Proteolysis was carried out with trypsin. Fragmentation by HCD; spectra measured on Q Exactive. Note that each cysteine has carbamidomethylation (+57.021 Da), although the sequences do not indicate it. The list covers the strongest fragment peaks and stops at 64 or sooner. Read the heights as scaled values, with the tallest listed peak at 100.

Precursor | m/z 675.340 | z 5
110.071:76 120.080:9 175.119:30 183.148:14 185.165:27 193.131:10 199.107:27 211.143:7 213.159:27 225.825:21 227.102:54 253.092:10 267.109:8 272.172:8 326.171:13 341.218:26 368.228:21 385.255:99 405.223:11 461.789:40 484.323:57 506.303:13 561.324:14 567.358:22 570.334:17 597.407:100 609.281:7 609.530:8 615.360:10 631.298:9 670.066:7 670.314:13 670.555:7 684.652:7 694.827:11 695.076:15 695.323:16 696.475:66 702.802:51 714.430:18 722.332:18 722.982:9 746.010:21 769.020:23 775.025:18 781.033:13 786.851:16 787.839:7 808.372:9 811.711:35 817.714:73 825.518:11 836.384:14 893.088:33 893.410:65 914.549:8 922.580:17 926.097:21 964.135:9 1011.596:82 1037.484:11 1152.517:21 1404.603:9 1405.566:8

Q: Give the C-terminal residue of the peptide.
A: R, that is, arginine.

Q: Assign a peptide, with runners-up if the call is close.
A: RTFPLCFDDHDPAVIHENASQPEVLVPIR
Confidence in the match: confident, 99%
Competing matches: n/a

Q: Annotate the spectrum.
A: 597.41 = y5; 385.26 = y3; 110.07 = Imm-H; 817.71 = b21(3+); 696.48 = y6; 484.32 = y4; 227.10 = PE internal; 702.80 = b11(2+); 461.79 = y8(2+); 175.12 = y1; 185.17 = VI-28 internal; 199.11 = PE-28 internal; 213.16 = VI internal; 926.10 = b24(3+); 746.01 = b19(3+); 368.23 = y3-17; 1152.52 = b9; 775.03 = b20(3+); 722.33 = b18(3+); 922.58 = y8; 786.85 = b13(2+); 836.38 = b14(2+); 183.15 = PL-28 internal; 326.17 = PEV internal; 1037.48 = b8; 405.22 = b3; 825.52 = y7; 193.13 = y3(2+); 615.36 = b5; 253.09 = DH internal; 1404.60 = b11; 120.08 = Imm-F; 267.11 = HE internal; 211.14 = PL internal

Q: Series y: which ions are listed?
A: y1, y3, y4, y5, y6, y7 and y8.

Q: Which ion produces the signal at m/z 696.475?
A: The peak at m/z 696.475 comes from y6, that is, the last 6 residues (VLVPIR), charge 1+.

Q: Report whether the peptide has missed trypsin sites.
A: The number of missed sites is 1: after R1.

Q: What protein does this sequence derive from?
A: SWI/SNF-related matrix-associated actin-dependent regulator of chromatin subfamily B member 1 (SMARCB1, Q12824), residues 162 to 190.